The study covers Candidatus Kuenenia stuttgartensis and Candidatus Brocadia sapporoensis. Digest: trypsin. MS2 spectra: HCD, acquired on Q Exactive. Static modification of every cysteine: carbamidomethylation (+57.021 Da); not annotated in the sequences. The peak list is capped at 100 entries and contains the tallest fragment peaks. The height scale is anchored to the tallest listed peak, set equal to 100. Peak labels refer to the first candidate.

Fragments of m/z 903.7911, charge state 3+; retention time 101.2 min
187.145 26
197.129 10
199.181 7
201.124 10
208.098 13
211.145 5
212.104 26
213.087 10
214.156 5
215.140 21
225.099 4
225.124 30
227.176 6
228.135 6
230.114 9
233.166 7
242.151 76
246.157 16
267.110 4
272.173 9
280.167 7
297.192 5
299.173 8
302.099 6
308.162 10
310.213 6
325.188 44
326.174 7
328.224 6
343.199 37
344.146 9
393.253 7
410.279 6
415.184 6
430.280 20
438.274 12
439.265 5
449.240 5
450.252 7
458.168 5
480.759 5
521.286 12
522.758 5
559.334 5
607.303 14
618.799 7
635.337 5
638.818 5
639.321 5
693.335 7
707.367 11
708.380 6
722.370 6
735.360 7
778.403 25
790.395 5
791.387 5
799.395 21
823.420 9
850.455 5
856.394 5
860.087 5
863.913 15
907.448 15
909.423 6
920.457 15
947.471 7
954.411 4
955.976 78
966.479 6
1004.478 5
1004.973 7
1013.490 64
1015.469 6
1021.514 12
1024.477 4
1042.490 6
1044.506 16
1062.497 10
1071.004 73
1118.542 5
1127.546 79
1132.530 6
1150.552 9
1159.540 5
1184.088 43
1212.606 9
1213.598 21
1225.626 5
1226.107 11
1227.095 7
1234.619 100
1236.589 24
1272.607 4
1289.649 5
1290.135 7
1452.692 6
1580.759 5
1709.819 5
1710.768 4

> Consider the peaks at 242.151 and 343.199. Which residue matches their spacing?
Observed difference: 101.048. Matching residue: threonine (T). Residue mass: 101.048.

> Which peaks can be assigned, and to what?
187.15	internal-TL-CO
197.13	internal-TL-H2O
199.18	internal-LL-CO
212.10	internal-QT-H2O
214.16	a2
215.14	internal-TL
225.12	b2-NH3
227.18	internal-LL
230.11	internal-QT
242.15	b2
246.16	y2
280.17	y5^2
302.10	internal-DDA
310.21	internal-TLL-H2O
325.19	b3-H2O
326.17	b3-NH3
328.22	internal-TLL
343.20	b3
344.15	internal-LDD
415.18	internal-LDDA
430.28	y4
438.27	b4-H2O
735.36	y12^2
790.40	y13-H2O^2
799.40	y13^2
863.91	y14^2
920.46	y15^2
947.47	y8-NH3
955.98	y16^2
1004.48	y9-NH3
1004.97	y17-NH3^2
1013.49	y17^2
1021.51	y9
1062.50	y18-NH3^2
1071.00	y18^2
1118.54	y19-H2O^2
1127.55	y19^2
1150.55	y10
1184.09	y20^2
1226.11	y21-NH3^2
1234.62	y21^2
1290.14	y22-NH3^2
1452.69	y12-NH3
1580.76	y13-NH3

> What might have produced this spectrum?
LQTLLDDALEQYREGNYQEAIAR
Assignment confidence: secure

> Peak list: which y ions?
y2, y4, y5, y9, y10, y12, y13, y14, y15, y16, y17, y18, y19, y20 and y21.

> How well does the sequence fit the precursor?
With a calculated m/z of 903.7875, the error comes to +4.0 ppm.

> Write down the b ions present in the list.
b2 and b3.